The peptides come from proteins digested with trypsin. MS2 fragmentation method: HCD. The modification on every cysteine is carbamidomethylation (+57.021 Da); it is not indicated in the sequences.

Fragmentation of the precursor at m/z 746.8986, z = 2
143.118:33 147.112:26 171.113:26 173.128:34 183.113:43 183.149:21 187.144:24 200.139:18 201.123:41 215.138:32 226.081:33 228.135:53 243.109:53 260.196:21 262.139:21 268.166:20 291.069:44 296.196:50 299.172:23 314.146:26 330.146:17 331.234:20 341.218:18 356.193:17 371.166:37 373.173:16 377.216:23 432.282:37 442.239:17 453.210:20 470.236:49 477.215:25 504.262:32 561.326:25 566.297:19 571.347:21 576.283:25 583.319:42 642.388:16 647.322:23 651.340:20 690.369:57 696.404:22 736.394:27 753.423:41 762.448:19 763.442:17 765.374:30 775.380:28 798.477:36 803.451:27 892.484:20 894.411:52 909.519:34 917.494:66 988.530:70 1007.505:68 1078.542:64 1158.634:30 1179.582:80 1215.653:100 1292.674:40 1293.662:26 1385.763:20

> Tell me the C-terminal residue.
K, lysine.

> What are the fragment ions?
147.112 = y1; 173.128 = a2; 183.113 = b2-H2O; 201.123 = b2; 262.139 = y2; 296.196 = b3-H2O; 373.173 = y3-H2O; 504.262 = y4; 651.340 = y5; 765.374 = y6; 894.411 = y7; 1007.505 = y8; 1078.542 = y9; 1179.582 = y10; 1292.674 = y11

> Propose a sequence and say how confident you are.
VTLTALENFLEDK
Estimated confidence: 99%
Another precursor seems to contribute: NQAGVIIGVGIGGLANIEETAIK, 3+, precursor 746.42. Ions: 243.109 = b2; 260.196 = y2; 314.146 = b3; 331.234 = y3; 371.166 = b4; 432.282 = y4; 470.236 = b5; 561.326 = y5; 583.319 = b6; 690.369 = y6; 696.404 = b7; 753.423 = b8; 803.451 = y7; 909.519 = b10; 917.494 = y8; 988.530 = y9; 1158.634 = y11; 1215.653 = y12; 1385.763 = y14